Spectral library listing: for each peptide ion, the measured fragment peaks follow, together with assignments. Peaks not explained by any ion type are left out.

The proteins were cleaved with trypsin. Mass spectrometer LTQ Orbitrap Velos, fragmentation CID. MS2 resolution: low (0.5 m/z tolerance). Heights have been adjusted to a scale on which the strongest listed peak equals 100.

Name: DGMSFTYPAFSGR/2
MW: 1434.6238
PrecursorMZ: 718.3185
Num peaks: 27
319.14 5 y(3)+
373.12 4 b(4)-H2O+
391.15 4 b(4)+
466.29 4 y(4)+
520.18 9 b(5)-H2O+
538.18 7 b(5)+
557.88 9 y(10)-H2O++
621.17 12 b(6)-H2O+
623.36 16 y(11)-H2O++
632.43 10 y(11)++
634.36 100 y(6)+
635.33 20 y(6)+ isotope
639.28 14 b(6)+
709.44 30 precursor-H2O++
784.31 35 b(7)-H2O+
785.32 10 b(7)-H2O+ isotope
797.37 54 y(7)+
798.40 14 y(7)+ isotope
802.35 29 b(7)+
803.28 8 b(7)+ isotope
898.49 60 y(8)+
899.51 26 y(8)+ isotope
1045.51 23 y(9)+
1046.52 9 y(9)+ isotope
1117.48 6 b(10)+
1132.53 23 y(10)+
1133.57 9 y(10)+ isotope
Conf.: very high, 99%

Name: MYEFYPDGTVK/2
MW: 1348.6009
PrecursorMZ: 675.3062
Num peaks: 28
267.05 24 a(2)+
295.02 17 b(2)+
404.23 2 y(4)+
424.15 27 b(3)+
425.11 2 b(3)+ isotope
543.26 8 a(4)+
571.25 24 b(4)+
572.26 4 b(4)+ isotope
609.87 9 y(10)++
616.38 100 y(6)+
617.33 18 y(6)+ isotope
706.24 11 a(5)+
716.39 4 b(5)-H2O+
734.25 45 b(5)+
735.29 9 b(5)+ isotope
779.42 62 y(7)+
780.40 16 y(7)+ isotope
926.47 65 y(8)+
927.50 25 y(8)+ isotope
946.42 2 b(7)+
1037.48 5 y(9)-H2O+
1055.49 63 y(9)+
1056.49 24 y(9)+ isotope
1104.54 10 b(9)+
1105.51 3 b(9)+ isotope
1203.51 2 b(10)+
1218.58 7 y(10)+
1219.53 2 y(10)+ isotope
Conf.: very high, 99%

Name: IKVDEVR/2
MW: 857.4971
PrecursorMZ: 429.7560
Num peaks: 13
242.15 11 b(2)+
256.17 4 y(2)-H2O+
274.16 12 y(2)+
373.26 26 y(6)++
403.25 9 y(3)+
420.97 14 precursor-H2O++
456.30 4 b(4)+
501.28 4 y(4)-NH3+
518.29 17 y(4)+
567.34 4 b(5)-H2O+
585.31 7 b(5)+
617.33 100 y(5)+
618.31 13 y(5)+ isotope
Conf.: very high, 99%